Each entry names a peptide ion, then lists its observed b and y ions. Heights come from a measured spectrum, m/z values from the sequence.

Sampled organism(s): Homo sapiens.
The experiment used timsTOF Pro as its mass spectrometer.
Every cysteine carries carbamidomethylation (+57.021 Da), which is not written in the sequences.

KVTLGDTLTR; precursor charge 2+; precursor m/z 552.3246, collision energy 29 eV
228.171	49	b2
329.218	100	b3
442.302	62	b4
490.298	54	y4
499.324	62	b5
605.325	79	y5
614.351	59	b6
662.347	39	y6
775.431	84	y7
828.483	21	b8
876.479	83	y8
929.530	39	b9
975.547	67	y9

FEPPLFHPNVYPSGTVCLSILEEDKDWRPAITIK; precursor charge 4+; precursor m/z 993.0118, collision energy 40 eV
277.118	45	b2
492.803	75	y8^2+
614.364	36	y10^2+
671.335	30	b11^2+
798.520	50	y7
868.435	36	b7
914.004	89	y15^2+
957.520	28	y16^2+
984.599	14	y8
1094.078	30	y18^2+
1178.599	28	b10
1222.646	41	y21^2+
1227.721	14	y10
1266.162	67	y22^2+
1314.146	100	b23^2+
1314.689	53	y23^2+
1341.663	73	b11
1396.220	39	y24^2+

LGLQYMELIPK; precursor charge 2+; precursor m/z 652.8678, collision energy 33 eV
284.197	56	b3
412.255	14	b4
470.334	61	y4
599.376	58	y5
730.417	95	y6
835.402	17	b7
893.480	100	y7
948.486	22	b8
1021.539	64	y8

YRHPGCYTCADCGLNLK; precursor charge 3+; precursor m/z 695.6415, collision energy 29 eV
277.645	67	b4^2+
386.171	100	b6^2+
467.703	68	b7^2+
518.227	32	b8^2+
525.739	70	y9^2+
544.345	32	y5
611.305	12	b5
633.761	89	b10^2+
691.274	50	b11^2+
704.376	64	y6
771.336	26	b6
814.847	71	y14^2+
819.403	42	y7
890.440	28	y8
913.364	57	b15^2+
1035.447	12	b8
1050.471	57	y9
1151.518	62	y10
1266.514	43	b10

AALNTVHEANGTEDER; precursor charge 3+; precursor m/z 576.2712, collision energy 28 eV
370.208	34	b4
579.245	91	y10^2+
628.779	71	y11^2+
679.303	76	y12^2+
706.300	43	y6
736.324	40	y13^2+
792.866	100	y14^2+
1020.423	16	y9
1157.482	57	y10

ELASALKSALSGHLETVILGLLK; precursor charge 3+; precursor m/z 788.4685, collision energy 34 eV
243.134	100	b2
401.203	48	b4
430.302	48	y4
633.346	22	b13^2+
689.888	54	b14^2+
690.417	29	y13^2+
782.477	28	y15^2+
946.583	72	y18^2+
967.552	79	b19^2+
985.629	44	y9
996.062	81	b20^2+
1025.617	35	y20^2+
1052.604	87	b21^2+
1061.136	54	y21^2+
1098.713	28	y10

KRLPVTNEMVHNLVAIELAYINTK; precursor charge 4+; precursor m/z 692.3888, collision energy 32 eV
475.287	14	y4
532.803	28	y9^2+
535.295	30	b9^2+
568.322	57	y10^2+
638.351	13	y5
695.456	13	b6
709.388	30	y6
816.456	100	b14^2+
822.472	53	y7
851.975	63	b15^2+
908.517	22	b16^2+
951.515	9	y8
973.038	27	b17^2+
1064.599	23	y9
1135.636	17	y10
1305.710	14	b11